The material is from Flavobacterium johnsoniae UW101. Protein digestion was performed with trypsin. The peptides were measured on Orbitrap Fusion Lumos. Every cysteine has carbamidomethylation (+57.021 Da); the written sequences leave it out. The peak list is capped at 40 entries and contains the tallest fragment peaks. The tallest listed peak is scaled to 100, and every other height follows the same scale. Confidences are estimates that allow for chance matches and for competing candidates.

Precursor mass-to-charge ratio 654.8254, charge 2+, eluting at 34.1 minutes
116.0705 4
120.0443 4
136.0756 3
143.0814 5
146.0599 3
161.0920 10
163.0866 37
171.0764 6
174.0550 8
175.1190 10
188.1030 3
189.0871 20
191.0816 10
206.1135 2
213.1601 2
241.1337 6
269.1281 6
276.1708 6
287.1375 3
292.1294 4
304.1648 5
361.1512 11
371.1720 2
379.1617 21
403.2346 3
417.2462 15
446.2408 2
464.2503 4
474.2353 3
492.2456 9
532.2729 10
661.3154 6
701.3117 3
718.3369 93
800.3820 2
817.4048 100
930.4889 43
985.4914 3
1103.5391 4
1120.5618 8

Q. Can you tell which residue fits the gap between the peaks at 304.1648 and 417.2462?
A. Gap: 113.0814 | Match: leucine or isoleucine (L/I) | Residue mass: 113.0841

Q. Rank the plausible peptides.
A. STW(kyn)LVGEDIER
Probability: 90%

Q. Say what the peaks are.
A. 161.0920: a2, 171.0764: b2-H2O, 175.1190: y1, 189.0871: b2, 213.1601: internal LV, 287.1375: y2-NH3, 292.1294: internal TW(kyn), 304.1648: y2, 361.1512: b3-H2O, 379.1617: b3, 403.2346: internal W(kyn)LV, 417.2462: y3, 464.2503: a4, 474.2353: b4-H2O, 492.2456: b4, 532.2729: y4, 661.3154: y5, 701.3117: y6-NH3, 718.3369: y6, 800.3820: y7-NH3, 817.4048: y7, 930.4889: y8, 1103.5391: y9-NH3, 1120.5618: y9

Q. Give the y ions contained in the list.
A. y1, y2, y3, y4, y5, y6, y7, y8 and y9.